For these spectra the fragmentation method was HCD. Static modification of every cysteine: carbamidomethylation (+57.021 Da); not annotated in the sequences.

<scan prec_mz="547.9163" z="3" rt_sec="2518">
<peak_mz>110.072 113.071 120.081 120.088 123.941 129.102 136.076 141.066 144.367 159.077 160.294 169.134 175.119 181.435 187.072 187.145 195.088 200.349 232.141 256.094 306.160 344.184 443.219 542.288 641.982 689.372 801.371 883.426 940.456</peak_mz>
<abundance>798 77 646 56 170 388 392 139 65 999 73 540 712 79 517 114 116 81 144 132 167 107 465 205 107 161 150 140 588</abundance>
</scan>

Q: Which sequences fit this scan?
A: DASSGFHGGHFVHMR
How sure: confident, 99%

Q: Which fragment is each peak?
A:
ion	m/z
y1	175.119
y2	306.160
y3	443.219
y4	542.288
y8	940.456
b2	187.072
b3-H2O	256.094
a2	159.077
int(HG)	195.088
imm(H)	110.072
imm(F)	120.081

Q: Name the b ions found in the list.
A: b2.